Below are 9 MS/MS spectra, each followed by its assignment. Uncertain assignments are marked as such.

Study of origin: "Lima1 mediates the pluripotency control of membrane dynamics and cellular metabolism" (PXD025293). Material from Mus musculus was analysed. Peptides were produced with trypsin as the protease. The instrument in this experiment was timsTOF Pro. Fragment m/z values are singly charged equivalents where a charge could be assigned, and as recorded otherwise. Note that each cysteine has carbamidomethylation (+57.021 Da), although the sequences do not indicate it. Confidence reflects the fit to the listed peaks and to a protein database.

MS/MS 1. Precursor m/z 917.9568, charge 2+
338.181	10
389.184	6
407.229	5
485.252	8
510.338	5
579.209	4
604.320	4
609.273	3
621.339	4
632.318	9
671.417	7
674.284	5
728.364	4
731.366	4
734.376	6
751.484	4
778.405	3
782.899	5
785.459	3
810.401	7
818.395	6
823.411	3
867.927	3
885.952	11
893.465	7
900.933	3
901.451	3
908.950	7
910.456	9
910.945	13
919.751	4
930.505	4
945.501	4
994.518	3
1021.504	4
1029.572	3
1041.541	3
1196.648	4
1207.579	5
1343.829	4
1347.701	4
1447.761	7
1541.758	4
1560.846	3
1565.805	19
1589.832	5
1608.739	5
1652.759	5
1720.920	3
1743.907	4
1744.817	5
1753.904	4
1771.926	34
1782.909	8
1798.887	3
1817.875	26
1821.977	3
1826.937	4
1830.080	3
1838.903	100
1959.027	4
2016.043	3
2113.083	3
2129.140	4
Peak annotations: 510.338 y_4; 751.484 y_6 +LQ; 1029.572 y_8 +DY; 810.401 y_13++; 579.209 b_5; 778.405 y_13-CH4SO++; 674.284 b_6-H2O; 885.952 precursor-CH4SO++; 908.950 precursor-H2O++
Peptide: TNM(+15.99)TDLNDYLQHILK (65%)
Observed mass: 1833.899 Da

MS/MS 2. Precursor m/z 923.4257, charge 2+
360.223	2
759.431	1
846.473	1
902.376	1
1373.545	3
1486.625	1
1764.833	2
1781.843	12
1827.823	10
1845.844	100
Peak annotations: 360.223 y_3 +VNK; 759.431 y_7; 846.473 y_8 +S; 1373.545 b_12; 1486.625 b_13 +I; 1845.844 precursor
Peptide: CPEESM(+15.99)IHSSAQIVNK (90%)
Elemental formula: C75H124N22O28S2; Observed mass: 1844.837 Da; Residues the ladder does not order: C1-H8, S10-Q12, V14-K16

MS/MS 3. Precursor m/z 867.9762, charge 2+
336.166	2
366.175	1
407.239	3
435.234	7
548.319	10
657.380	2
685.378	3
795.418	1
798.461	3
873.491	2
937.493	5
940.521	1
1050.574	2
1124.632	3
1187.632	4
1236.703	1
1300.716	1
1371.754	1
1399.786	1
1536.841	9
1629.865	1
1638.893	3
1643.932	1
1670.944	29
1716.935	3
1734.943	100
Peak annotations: 795.418 y_7; 937.493 y_9 +AA; 1050.574 y_10 +L; 1187.632 y_11 +H; 1300.716 y_12 +I; 1399.786 y_13 +V; 1536.841 y_14 +H; 336.166 b_3 +PTH; 435.234 b_4 +V; 548.319 b_5 +I; 685.378 b_6 +H; 798.461 b_7 +L; 873.491 y_9-CH4SO; 407.239 a_4; 657.380 a_6; 1734.943 precursor
Peptide: PTHVIHLAAM(+15.99)VGGLFR (90%)
Elemental formula: C79H127N23O19S; Observed mass: 1733.938 Da; Residues the ladder does not order: P1-T2, M10-R16

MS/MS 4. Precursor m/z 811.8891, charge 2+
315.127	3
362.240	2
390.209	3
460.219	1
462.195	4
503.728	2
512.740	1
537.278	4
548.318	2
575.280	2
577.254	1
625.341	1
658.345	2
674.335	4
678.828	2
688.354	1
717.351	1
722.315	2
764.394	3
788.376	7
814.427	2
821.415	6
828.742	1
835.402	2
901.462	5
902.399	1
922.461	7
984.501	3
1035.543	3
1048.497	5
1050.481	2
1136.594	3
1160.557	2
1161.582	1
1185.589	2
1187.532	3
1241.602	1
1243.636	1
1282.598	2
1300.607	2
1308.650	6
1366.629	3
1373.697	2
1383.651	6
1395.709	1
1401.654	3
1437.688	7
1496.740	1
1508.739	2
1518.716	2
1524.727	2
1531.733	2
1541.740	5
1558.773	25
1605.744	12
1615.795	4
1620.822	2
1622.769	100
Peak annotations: 390.209 y_3 +SQR; 537.278 y_4 +F; 674.335 y_5 +H; 788.376 y_6 +N; 901.462 y_7 +L; 1048.497 y_8 +M(+15.99); 1161.582 y_9 +I; 1308.650 y_10 +F; 1437.688 y_11 +E; 1508.739 y_12 +A; 315.127 b_3 +NAE; 462.195 b_4 +F; 575.280 b_5 +I; 722.315 b_6 +M(+15.99); 835.402 b_7 +L; 984.501 y_8-CH4SO; 1373.697 y_11-CH4SO; 1622.769 precursor
Peptide: NAEFIM(+15.99)LNHFSQR (99%)
Elemental formula: C71H107N21O21S; Observed mass: 1621.764 Da; Residues the ladder does not order: S11-R13

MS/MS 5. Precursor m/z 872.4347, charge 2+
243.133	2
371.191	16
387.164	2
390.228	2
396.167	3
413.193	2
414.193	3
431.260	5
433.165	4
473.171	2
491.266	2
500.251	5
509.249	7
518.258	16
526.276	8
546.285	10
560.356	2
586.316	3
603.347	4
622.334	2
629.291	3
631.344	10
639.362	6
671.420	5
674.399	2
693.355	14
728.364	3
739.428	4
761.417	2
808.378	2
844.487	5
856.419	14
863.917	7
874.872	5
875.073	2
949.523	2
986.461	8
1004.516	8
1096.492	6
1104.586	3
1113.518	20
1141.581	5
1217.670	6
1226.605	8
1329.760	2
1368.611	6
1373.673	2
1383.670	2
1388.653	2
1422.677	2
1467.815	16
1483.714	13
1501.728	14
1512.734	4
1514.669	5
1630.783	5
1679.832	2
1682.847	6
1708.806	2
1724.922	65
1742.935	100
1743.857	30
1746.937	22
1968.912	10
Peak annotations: 431.260 y_4; 546.285 y_5 +D; 693.355 y_6 +F; 856.419 y_7 +Y; 1113.518 y_9 +QE; 1226.605 y_10 +L; 1373.673 y_11 +F; 1501.728 y_12 +Q; 1630.783 y_13 +E; 243.133 b_2 +LE; 371.191 b_3 +Q; 518.258 b_4 +F; 631.344 b_5 +L; 1096.492 y_9-NH3; 1483.714 y_12-H2O; 500.251 b_4-H2O; 603.347 a_5; 863.917 precursor-NH3++; 1743.857 precursor
Peptide: LEQFLQEYFDGNLK (99%)
Elemental formula: C81H118N18O25; Observed mass: 1742.855 Da; Residues the ladder does not order: Q6-E7, G11-K14

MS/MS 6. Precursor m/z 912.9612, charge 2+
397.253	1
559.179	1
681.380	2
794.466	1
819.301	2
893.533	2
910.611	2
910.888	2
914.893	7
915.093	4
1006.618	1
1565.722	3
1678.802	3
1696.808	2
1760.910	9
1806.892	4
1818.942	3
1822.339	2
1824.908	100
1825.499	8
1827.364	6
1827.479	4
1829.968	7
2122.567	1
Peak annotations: 397.253 y_3 +HLK; 681.380 y_5 +HF; 794.466 y_6 +L; 893.533 y_7 +V; 1006.618 y_8 +I; 559.179 b_5; 819.301 b_7 +M(+15.99)I; 1565.722 b_13; 1678.802 b_14 +L; 1824.908 precursor
Peptide: PCDGEM(+15.99)IIVLHFHLK (90%)
Elemental formula: C82H129N21O22S2; Observed mass: 1823.908 Da; Residues the ladder does not order: P1-E5, M6-I7, H11-F12

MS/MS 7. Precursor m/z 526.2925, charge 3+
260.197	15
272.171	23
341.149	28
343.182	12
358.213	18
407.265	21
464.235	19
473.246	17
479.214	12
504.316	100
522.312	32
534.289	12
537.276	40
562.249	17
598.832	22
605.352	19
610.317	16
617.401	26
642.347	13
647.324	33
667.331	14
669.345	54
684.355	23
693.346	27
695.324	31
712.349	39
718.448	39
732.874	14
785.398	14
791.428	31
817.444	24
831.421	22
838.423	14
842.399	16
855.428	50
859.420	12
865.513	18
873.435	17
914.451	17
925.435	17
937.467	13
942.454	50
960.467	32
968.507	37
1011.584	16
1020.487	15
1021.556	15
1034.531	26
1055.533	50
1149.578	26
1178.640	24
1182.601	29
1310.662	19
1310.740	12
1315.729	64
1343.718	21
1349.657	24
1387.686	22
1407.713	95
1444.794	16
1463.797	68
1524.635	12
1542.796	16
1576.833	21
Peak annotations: 260.197 y_2 +LK; 407.265 y_3 +F; 504.316 y_4 +P; 617.401 y_5 +L; 718.448 y_6 +T; 865.513 y_7 +F; 598.832 y_10++ +HGH; 712.349 b_7; 859.420 b_8 +F; 960.467 b_9 +T; 537.276 b_10++ +L; 1178.640 y_10-H2O; 695.324 b_7-NH3; 842.399 b_8-NH3; 942.454 b_9-H2O; 1055.533 b_10-H2O; 684.355 a_7; 831.421 a_8; 358.213 internal-LPF; 479.214 internal-HGHF
Peptide: N(-17.03)GLLHGHFTLPFLK (70%)
Observed mass: 1575.856 Da

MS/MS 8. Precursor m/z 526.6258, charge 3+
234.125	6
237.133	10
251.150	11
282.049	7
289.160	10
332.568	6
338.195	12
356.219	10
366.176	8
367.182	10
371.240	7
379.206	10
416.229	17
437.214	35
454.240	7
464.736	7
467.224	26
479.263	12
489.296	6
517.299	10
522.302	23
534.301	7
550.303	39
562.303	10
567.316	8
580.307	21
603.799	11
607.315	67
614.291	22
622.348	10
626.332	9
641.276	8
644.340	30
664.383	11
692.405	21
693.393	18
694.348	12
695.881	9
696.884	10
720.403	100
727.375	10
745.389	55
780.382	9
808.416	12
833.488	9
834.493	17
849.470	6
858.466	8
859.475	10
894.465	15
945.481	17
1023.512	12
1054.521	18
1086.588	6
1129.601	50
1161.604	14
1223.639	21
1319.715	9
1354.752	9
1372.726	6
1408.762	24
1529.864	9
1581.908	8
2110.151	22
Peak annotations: 416.229 y_3 +HLF; 644.340 y_5 +EV; 745.389 y_6 +T; 858.466 y_7 +L; 1086.588 y_9 +DI; 1223.639 y_10 +H; 607.315 b_6; 720.403 b_7 +I; 833.488 b_8 +L; 626.332 y_5-H2O; 727.375 y_6-H2O; 692.405 a_7; 366.176 internal-LHD; 437.214 internal-ALHD; 467.224 internal-TEVH; 479.263 internal-LHDI
Peptide: GLALHDILTEVHLF (99%)
Elemental formula: C74H116N18O20; Observed mass: 1576.856 Da; Residues the ladder does not order: G1-L4, E10-V11, H12-F14

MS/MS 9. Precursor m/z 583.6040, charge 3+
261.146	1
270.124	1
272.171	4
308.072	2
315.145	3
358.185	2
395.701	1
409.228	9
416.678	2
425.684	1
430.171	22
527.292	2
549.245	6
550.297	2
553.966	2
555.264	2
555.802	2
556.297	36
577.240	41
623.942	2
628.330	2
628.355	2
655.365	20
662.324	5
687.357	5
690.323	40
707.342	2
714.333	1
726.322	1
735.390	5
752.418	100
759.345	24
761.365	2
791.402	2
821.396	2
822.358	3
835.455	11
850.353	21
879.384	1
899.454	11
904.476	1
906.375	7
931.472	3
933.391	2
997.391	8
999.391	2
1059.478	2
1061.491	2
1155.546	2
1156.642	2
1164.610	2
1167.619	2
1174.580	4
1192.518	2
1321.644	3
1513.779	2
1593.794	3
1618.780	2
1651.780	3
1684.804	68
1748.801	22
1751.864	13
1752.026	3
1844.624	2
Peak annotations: 272.171 y_2 +PR; 409.228 y_3 +H; 556.297 y_4 +F; 655.365 y_5 +V; 752.418 y_6 +P; 899.454 y_7 +M(+15.99); 1059.478 y_8 +C; 430.171 b_4; 577.240 b_5 +F; 690.323 b_6 +L; 850.353 b_7 +C; 997.391 b_8 +M(+15.99); 735.390 y_6-NH3; 835.455 y_7-CH4SO; 1155.546 y_9-NH3; 315.145 b_3-H2O; 933.391 b_8-CH4SO; 549.245 a_5; 662.324 a_6; 822.358 a_7; 1748.801 precursor; 308.072 internal-CM(+15.99)
Peptide: QGFD(-18.01)FLCM(+15.99)PVFHPR (80%)
Observed mass: 1747.790 Da